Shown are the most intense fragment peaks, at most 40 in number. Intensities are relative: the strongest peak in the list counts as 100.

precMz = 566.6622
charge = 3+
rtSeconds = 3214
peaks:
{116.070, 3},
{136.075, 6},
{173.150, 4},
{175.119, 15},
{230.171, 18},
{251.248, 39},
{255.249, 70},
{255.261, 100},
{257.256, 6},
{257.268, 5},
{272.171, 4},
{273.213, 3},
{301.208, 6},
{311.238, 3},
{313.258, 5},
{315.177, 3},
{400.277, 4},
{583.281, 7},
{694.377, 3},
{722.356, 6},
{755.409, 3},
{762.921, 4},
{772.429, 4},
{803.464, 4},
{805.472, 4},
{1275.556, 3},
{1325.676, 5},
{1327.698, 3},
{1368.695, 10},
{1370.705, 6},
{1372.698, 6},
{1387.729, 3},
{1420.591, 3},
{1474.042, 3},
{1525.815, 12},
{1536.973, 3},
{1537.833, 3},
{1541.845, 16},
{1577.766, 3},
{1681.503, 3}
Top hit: [TMT6plex]-AVSK[TMT6plex]DRGTSYR (confidence 90%)
Molecular formula: C67[13C]8H126N20[15N]2O22; Calculated mass: 1696.9626 Da; Precursor error: +1.3 ppm; Cleavages seen: 4 of 10; Species: Mytilus galloprovincialis; Measured neutral mass: 1696.965 Da; Order not fixed by the main ion series: S3-R6, G7-Y10
Interpreted peaks: 136.075 = immonium Y; 175.119 = y1; 230.171 = intact tag; 273.213 = a1; 301.208 = b1; 400.277 = b2; 583.281 = y5; 722.356 = y6-17

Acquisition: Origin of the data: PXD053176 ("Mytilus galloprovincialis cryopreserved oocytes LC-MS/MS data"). Sample: Mytilus galloprovincialis. Sample details: material: oocytes; multiplexed conditions: seawater control, DMSO 1.5 M, ethylene glycol 1.5 M, each cryoprotectant with flash freezing or monitored slow freezing; fraction: 5. Protein digestion was performed with trypsin. MS used: LTQ Orbitrap Elite.